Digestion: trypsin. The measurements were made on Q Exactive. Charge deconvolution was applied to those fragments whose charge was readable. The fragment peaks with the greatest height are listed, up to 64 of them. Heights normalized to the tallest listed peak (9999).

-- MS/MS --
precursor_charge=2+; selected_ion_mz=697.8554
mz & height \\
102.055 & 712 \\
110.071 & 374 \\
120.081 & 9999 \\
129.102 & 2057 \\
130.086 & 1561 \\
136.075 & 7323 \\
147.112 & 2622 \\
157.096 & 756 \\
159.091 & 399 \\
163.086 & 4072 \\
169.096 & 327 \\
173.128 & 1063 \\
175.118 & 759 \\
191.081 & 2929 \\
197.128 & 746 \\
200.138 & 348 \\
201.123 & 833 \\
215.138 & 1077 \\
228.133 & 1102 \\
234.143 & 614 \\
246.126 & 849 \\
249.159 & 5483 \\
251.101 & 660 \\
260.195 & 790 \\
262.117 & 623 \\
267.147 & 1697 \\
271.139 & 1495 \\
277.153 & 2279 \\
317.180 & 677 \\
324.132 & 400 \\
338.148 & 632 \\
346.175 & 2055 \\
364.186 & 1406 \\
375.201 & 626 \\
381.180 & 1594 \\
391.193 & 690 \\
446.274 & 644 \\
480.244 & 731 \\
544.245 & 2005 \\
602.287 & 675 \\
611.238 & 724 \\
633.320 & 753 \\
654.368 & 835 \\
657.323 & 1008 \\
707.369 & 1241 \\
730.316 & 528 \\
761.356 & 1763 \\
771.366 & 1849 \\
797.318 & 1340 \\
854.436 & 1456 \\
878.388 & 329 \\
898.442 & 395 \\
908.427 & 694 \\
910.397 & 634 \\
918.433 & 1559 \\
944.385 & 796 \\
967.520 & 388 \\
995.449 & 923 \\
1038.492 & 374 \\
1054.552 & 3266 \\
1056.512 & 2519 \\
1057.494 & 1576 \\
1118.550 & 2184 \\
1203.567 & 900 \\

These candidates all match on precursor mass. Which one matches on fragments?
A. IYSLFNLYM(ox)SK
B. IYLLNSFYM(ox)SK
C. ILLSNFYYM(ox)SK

Which one? A, IYSLFNLYM(ox)SK. Count of matched b and y ions: 10 for A, 6 for B and 4 for C.

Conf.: 0.99
Peak assignments:
- imm F, 120.081
- imm Y, 136.075
- a2, 249.159
- y9-64, 1054.552
- y1, 147.112
- b2, 277.153
- y9, 1118.550
- y1-18, 129.102
- b3-18, 346.175
- y4, 544.245
- y6, 771.366
- y3, 381.180
- y1-17, 130.086
- y7, 918.433
- y7-64, 854.436
- b3, 364.186
- y6-64, 707.369
- NL internal, 228.133
- SL-28 internal, 173.128
- y5, 657.323
- SL internal, 201.123
- y4-64, 480.244
- NLY internal, 391.193
- y3-64, 317.180
- YS internal, 251.101
- LFN internal, 375.201
- FN internal, 262.117
- y2, 234.143
- y8-64, 967.520
- NL-28 internal, 200.138